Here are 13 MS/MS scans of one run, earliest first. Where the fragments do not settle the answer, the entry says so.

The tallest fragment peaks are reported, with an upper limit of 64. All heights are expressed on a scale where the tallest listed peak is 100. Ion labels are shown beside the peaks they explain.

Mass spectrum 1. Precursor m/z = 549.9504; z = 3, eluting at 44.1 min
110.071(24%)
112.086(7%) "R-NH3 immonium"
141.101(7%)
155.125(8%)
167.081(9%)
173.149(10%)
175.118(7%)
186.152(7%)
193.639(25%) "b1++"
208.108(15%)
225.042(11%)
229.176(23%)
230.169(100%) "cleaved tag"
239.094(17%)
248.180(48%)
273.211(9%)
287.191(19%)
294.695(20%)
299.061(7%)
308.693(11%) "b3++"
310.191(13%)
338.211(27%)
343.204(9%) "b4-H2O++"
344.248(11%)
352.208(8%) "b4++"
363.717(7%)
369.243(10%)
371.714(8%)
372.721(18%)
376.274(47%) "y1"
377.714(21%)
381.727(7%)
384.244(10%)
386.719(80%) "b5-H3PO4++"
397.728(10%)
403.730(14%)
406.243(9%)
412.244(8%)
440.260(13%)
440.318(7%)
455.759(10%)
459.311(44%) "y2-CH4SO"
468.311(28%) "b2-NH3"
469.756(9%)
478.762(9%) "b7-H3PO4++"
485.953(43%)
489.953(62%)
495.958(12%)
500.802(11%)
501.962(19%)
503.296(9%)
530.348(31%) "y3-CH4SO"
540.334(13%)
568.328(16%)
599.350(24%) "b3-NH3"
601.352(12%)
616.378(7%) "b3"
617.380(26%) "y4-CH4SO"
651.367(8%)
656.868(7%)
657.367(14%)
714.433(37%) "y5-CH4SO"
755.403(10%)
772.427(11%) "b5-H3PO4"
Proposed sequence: (+229.16)-RVMSS(+79.97)PSAM(+15.99)K(+229.16) [70%]; (+229.16)-RVMS(+79.97)SPSAM(+15.99)K(+229.16) [25%]

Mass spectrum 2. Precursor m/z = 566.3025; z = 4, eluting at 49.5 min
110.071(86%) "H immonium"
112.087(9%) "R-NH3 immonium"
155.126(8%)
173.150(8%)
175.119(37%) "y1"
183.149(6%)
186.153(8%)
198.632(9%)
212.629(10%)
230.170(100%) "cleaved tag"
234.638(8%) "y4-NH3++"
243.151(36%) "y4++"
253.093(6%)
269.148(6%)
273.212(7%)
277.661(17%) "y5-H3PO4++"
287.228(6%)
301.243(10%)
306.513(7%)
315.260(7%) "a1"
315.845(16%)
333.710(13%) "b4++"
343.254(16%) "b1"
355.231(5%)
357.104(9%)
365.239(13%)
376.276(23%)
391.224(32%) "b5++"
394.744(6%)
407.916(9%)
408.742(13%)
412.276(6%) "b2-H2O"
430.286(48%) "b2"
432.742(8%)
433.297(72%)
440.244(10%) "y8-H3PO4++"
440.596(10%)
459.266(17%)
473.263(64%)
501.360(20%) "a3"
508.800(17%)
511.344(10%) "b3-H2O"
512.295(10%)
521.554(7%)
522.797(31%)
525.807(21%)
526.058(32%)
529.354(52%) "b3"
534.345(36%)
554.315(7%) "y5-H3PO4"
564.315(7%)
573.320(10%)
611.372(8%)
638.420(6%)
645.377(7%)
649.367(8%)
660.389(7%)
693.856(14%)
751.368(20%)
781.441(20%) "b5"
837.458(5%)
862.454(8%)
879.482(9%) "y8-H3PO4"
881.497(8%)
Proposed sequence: (+229.16)-LSVHDM(+15.99)K(+229.16)PLDS(+79.97)PGRR [99%]
Modified residues: a TMT 6/10/11-plex tag on the N-terminus, oxidation on M6, a TMT 6/10/11-plex tag on K7 and phosphorylation on S11
Error: +2.3 ppm
Intensity explained: 47%

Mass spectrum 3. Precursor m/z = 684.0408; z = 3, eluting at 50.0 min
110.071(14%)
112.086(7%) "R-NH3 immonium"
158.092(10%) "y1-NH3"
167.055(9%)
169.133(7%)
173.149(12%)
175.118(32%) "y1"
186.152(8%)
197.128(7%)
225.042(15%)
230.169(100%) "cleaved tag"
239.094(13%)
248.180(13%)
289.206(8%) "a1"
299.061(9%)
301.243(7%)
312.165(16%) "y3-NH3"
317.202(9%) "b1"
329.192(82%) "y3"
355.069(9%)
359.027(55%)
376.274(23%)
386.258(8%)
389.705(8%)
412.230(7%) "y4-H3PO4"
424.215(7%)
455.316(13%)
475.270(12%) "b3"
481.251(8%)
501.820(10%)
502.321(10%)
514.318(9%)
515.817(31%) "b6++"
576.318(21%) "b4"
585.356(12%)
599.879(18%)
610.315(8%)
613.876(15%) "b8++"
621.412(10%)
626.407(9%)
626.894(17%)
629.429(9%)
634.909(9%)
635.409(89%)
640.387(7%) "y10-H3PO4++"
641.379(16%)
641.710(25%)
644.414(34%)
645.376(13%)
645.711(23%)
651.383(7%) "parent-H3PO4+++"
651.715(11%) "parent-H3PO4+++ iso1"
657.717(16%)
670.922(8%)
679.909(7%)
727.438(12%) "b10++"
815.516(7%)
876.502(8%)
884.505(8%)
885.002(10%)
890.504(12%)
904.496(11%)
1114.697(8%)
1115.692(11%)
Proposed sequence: (+229.16)-SGTTPK(+229.16)PVINST(+79.97)PGR [95%]
Modified residues: a TMT 6/10/11-plex tag on the N-terminus, a TMT 6/10/11-plex tag on K6 and phosphorylation on T12
Error: -1.0 ppm
Intensity explained: 36%

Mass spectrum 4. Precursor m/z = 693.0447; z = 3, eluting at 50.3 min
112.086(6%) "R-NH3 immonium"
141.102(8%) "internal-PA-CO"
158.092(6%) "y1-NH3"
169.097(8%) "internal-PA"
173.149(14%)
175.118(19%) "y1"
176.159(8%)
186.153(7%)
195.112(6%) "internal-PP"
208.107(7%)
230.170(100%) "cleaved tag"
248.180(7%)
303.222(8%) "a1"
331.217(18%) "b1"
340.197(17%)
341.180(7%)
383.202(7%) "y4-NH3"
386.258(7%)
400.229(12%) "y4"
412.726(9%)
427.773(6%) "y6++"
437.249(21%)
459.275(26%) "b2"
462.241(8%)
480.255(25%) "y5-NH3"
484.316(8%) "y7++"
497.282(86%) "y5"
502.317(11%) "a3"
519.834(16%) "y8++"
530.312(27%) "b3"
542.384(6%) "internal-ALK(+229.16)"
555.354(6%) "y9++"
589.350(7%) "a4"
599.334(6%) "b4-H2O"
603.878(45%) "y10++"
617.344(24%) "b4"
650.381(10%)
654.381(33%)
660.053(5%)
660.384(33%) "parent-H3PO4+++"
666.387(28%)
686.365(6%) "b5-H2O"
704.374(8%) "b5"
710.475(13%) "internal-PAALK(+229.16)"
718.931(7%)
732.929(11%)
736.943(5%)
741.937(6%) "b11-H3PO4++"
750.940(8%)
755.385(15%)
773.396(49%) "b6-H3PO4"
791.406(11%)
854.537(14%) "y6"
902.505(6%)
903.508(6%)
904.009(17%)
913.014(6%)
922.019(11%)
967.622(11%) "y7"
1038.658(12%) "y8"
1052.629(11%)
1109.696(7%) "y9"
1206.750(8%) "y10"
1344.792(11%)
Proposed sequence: (+229.16)-TQASSS(+79.97)PAALK(+229.16)PPAGR [98%]
Modified residues: a TMT 6/10/11-plex tag on the N-terminus, phosphorylation on S6 and a TMT 6/10/11-plex tag on K11
Error: -0.6 ppm
Intensity explained: 68%

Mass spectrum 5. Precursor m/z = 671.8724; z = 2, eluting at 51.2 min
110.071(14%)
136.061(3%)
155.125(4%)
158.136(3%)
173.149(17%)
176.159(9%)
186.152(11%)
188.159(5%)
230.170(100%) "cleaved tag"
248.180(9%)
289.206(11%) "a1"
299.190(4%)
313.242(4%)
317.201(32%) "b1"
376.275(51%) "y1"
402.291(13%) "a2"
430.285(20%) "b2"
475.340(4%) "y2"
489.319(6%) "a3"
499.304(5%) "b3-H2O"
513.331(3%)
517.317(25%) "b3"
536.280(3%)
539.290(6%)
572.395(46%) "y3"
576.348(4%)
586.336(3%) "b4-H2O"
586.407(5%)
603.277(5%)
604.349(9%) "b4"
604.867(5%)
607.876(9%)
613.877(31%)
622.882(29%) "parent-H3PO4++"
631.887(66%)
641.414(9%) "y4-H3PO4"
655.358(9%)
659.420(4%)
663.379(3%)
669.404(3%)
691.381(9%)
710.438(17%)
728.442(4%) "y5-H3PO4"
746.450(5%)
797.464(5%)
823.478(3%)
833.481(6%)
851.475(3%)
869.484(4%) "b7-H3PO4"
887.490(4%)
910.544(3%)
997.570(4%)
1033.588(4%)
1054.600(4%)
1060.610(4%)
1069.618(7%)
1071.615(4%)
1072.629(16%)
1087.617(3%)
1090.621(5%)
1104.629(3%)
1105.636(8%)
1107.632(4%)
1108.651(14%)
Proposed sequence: (+229.16)-SLSSS(+79.97)PVK(+229.16) [95%]
Modified residues: a TMT 6/10/11-plex tag on the N-terminus, phosphorylation on S5 and a TMT 6/10/11-plex tag on K8
Error: -0.6 ppm
Intensity explained: 50%

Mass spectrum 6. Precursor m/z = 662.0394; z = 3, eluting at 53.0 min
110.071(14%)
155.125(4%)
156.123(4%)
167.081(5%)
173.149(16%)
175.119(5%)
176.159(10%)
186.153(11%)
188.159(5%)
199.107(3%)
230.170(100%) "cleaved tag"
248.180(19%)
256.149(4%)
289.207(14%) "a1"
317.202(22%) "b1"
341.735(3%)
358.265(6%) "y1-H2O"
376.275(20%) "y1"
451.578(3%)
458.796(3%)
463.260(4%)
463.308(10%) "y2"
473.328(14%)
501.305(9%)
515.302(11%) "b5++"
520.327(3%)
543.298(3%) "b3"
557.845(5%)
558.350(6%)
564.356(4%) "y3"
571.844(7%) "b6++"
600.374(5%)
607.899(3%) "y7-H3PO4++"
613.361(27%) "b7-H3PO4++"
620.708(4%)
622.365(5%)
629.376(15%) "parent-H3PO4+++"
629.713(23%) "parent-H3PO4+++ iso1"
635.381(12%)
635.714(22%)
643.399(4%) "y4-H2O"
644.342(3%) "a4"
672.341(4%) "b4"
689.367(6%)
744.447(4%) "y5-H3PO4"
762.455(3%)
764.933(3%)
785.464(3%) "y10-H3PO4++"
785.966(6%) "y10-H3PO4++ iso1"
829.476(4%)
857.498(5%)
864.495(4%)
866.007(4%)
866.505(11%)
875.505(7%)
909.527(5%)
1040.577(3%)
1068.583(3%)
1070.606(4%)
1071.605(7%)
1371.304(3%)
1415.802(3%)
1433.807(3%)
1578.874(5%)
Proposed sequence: (+229.16)-SPEEK(+229.16)LT(+79.97)PTSK(+229.16) [98%]
Modified residues: a TMT 6/10/11-plex tag on the N-terminus, a TMT 6/10/11-plex tag on K5, phosphorylation on T7 and a TMT 6/10/11-plex tag on K11
Error: +3.3 ppm
Intensity explained: 51%

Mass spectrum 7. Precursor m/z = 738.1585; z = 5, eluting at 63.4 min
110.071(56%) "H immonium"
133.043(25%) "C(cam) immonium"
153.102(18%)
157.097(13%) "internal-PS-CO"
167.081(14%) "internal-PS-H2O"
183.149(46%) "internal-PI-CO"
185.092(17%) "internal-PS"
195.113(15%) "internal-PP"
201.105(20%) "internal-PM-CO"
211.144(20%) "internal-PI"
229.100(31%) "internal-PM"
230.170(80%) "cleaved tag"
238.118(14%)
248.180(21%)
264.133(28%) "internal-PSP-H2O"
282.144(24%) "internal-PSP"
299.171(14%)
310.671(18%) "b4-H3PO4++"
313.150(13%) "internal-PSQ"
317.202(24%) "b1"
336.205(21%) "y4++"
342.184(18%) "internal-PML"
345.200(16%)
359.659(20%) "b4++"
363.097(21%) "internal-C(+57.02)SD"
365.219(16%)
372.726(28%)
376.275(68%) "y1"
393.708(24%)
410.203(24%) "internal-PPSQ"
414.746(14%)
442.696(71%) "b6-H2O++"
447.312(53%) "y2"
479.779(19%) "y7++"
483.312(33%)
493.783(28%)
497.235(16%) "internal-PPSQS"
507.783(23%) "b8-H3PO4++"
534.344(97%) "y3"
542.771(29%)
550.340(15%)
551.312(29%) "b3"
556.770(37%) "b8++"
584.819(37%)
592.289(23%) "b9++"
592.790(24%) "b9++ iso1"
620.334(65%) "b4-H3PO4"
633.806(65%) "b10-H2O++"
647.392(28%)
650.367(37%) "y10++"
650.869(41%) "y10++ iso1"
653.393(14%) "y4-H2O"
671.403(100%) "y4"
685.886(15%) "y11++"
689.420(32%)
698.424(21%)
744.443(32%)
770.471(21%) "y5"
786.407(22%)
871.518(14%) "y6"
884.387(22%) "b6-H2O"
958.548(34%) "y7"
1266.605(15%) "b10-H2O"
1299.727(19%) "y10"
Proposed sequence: (+229.16)-SPHS(+79.97)PSPIATPPSQSSSC(+57.02)SDAPMLSTVHSAK(+229.16) [90%]
Modified residues: a TMT 6/10/11-plex tag on the N-terminus, phosphorylation on S4, carbamidomethylation on C18 and a TMT 6/10/11-plex tag on K31
Error: +1.0 ppm
Intensity explained: 77%

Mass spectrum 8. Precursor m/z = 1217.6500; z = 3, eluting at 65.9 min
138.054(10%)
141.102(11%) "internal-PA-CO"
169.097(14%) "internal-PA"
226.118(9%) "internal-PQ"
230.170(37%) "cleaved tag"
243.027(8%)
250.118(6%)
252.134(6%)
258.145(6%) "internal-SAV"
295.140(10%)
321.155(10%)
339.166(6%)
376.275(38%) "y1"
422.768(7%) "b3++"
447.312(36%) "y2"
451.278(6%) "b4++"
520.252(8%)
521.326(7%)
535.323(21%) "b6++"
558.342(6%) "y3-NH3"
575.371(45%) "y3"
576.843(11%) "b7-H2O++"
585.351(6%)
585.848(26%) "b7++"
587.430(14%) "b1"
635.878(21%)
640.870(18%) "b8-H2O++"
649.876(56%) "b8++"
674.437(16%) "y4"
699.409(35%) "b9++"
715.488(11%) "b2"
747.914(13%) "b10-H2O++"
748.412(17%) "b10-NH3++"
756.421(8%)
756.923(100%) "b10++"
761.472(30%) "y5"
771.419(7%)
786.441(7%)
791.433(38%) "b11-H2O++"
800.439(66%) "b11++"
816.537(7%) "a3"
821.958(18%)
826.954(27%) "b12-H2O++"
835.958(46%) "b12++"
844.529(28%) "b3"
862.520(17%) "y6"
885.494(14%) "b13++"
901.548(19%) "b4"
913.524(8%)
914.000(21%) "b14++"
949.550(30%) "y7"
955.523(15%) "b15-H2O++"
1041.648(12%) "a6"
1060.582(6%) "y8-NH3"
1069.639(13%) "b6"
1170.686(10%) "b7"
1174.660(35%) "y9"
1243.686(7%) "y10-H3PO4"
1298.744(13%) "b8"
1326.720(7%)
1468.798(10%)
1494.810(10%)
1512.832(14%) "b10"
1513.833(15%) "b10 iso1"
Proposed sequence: (+229.16)-K(+229.16)QEGPATQVDSAVGTLPATS(+79.97)PQSTSVQAK(+229.16) [80%]; (+229.16)-K(+229.16)QEGPATQVDSAVGT(+79.97)LPATSPQSTSVQAK(+229.16) [15%]

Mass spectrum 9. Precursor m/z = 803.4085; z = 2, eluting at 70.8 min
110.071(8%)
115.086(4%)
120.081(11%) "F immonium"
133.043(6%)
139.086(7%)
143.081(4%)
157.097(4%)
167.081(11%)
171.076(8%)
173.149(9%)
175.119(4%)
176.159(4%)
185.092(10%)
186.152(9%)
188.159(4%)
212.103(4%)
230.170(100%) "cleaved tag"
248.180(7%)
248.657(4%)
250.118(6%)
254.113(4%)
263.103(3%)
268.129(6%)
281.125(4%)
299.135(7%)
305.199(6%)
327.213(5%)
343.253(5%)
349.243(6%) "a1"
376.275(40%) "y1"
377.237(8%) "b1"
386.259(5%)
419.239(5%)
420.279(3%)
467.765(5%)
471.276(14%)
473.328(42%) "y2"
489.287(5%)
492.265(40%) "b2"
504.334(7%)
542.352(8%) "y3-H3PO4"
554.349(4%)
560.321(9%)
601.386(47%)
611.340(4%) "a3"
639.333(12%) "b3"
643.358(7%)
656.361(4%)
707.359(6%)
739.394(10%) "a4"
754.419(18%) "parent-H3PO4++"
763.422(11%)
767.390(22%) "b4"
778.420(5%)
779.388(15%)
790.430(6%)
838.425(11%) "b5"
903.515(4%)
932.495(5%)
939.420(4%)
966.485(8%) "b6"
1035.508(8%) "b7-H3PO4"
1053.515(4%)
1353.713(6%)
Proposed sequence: (+229.16)-FDFQAQS(+79.97)PK(+229.16) [99%]
Modified residues: a TMT 6/10/11-plex tag on the N-terminus, phosphorylation on S7 and a TMT 6/10/11-plex tag on K9
Error: +1.2 ppm
Intensity explained: 51%

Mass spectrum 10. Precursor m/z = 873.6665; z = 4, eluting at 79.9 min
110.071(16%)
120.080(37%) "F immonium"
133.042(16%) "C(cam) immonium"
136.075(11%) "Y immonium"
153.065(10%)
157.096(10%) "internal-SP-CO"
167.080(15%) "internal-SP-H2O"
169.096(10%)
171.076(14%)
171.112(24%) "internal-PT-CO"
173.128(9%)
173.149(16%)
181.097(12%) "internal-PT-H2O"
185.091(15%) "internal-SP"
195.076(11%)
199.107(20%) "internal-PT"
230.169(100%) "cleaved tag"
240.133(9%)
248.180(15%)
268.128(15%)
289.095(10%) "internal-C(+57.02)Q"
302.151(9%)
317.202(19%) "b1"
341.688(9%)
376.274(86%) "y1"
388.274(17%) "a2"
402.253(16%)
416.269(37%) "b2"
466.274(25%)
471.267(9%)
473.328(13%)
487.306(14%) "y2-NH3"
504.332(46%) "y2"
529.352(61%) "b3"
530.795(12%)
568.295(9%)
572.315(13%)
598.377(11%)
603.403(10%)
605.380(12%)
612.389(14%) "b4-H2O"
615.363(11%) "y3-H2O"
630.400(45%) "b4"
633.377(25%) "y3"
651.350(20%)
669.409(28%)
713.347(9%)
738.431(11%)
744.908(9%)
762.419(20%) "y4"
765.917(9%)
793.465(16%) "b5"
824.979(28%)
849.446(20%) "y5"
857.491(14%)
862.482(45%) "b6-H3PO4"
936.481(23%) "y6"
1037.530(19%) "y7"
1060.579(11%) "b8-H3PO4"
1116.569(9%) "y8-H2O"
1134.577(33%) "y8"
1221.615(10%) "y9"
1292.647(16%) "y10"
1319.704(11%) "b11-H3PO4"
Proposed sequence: (+229.16)-SVITYS(+79.97)PTTGTC(+57.02)QM(+15.99)SLFASPTSSEEQK(+229.16) [98%]
Modified residues: a TMT 6/10/11-plex tag on the N-terminus, phosphorylation on S6, carbamidomethylation on C12, oxidation on M14 and a TMT 6/10/11-plex tag on K27
Error: +2.2 ppm
Intensity explained: 69%

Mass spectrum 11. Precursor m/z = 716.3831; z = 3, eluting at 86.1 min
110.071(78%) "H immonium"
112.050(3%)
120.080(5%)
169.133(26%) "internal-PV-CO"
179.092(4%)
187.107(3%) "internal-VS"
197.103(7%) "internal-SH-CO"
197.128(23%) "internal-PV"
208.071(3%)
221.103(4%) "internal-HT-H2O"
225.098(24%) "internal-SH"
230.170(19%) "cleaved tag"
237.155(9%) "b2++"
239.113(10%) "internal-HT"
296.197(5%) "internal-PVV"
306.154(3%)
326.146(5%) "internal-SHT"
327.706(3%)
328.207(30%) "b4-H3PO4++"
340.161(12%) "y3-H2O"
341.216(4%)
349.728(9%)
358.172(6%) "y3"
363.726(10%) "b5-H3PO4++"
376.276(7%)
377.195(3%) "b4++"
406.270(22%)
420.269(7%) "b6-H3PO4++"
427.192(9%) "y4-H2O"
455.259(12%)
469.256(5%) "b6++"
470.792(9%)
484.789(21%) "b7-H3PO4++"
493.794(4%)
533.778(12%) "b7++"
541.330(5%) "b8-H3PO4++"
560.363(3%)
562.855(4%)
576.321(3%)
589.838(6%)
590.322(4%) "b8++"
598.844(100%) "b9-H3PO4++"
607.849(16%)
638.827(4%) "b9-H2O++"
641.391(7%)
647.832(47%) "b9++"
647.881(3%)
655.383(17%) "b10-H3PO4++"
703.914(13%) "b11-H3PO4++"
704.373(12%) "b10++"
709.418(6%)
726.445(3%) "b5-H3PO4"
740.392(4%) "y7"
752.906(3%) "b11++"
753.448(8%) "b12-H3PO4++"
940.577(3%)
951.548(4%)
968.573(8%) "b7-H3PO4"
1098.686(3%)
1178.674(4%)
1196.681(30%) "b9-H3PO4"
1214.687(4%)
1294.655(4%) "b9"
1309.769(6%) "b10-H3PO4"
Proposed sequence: (+229.16)-SRLS(+79.97)AIEIDIPVVSHTT [95%]
Modified residues: a TMT 6/10/11-plex tag on the N-terminus and phosphorylation on S4
Error: +1.7 ppm
Intensity explained: 80%

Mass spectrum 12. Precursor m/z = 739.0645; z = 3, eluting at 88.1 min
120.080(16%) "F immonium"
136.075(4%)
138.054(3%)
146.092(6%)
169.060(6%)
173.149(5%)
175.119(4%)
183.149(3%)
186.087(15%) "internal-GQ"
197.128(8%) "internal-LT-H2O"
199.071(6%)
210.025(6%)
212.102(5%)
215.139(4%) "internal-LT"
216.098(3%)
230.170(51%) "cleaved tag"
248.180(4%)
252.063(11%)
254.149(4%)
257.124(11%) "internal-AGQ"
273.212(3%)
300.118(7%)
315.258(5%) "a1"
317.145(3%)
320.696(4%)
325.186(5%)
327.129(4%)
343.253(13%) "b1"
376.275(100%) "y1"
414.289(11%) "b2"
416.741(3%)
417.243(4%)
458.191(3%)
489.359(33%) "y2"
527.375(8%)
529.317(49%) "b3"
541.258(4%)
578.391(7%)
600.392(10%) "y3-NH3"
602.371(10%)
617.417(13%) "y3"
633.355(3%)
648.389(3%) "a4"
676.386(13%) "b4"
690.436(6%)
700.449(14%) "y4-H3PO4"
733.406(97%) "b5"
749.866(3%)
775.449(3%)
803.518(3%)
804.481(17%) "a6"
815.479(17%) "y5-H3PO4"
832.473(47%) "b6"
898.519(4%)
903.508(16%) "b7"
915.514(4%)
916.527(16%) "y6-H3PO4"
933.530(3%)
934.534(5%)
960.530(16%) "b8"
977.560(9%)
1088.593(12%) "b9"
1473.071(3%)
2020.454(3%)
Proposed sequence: (+229.16)-LADFGVAGQLTDT(+79.97)QIK(+229.16) [98%]
Modified residues: a TMT 6/10/11-plex tag on the N-terminus, phosphorylation on T13 and a TMT 6/10/11-plex tag on K16
Error: +0.6 ppm
Intensity explained: 77%

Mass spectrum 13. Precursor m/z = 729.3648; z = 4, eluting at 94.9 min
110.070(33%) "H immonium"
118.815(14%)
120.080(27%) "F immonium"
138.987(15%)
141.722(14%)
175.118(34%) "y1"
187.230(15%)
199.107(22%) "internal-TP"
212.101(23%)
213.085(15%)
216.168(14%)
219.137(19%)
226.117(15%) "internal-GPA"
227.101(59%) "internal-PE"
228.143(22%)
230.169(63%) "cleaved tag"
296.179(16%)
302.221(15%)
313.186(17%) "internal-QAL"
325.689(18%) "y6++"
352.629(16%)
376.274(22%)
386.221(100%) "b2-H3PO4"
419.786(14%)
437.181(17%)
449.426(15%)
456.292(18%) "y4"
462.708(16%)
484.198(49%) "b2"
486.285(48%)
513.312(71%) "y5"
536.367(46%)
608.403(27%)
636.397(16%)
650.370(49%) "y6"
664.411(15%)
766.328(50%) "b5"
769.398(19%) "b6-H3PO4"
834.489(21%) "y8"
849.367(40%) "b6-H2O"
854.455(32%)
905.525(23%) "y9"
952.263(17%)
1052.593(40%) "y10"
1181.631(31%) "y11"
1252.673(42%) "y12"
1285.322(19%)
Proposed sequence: (+229.16)-SS(+79.97)PGQTPEEGAQALAEFAALHGPALR [75%]; (+229.16)-S(+79.97)SPGQTPEEGAQALAEFAALHGPALR [10%]

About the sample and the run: Organism of origin: Homo sapiens. Protein cleavage by trypsin. Acquisition instrument: Q Exactive.